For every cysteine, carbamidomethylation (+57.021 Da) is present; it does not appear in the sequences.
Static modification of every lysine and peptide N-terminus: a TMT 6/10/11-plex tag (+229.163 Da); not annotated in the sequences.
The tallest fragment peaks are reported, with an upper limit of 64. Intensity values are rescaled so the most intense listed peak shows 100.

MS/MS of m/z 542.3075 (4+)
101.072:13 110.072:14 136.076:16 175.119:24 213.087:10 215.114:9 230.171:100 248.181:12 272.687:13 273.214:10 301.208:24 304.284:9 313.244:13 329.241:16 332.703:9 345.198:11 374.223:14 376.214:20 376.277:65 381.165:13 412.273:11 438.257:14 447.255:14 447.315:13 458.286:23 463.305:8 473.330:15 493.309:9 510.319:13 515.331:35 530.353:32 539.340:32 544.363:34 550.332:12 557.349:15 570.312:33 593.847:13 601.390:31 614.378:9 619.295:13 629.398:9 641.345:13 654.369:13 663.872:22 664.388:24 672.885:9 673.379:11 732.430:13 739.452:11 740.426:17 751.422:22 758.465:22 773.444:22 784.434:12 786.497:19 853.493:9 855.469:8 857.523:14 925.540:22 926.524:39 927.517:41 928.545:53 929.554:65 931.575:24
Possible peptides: {"KPSVDNSASAPDYK": "99%"}
PTMs: only the fixed ones
Calculated mass: 2165.1937 Da
Error: +3.3 ppm
Matched intensity: 25%
Order taken from the database: K1-D5, A8-S9
Fragment ions:
  136.08 immonium Y
  230.17 tag ion
  376.21 y4++
  376.28 y1
  493.31 b5++
  539.34 y2
  550.33 b6++
  593.85 b7++
  654.37 y3
  663.87 b9-H2O++
  672.89 b9++
  751.42 y4

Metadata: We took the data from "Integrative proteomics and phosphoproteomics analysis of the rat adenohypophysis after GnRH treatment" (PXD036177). The sample under study is from Rattus norvegicus. Recorded for this sample: material: adenohypophysis; multiplexed conditions: negative control and GnRH (gonadorelin) treated. Digestion of the proteins employed trypsin. Instrument used: Q Exactive HF. Fragmentation used: HCD.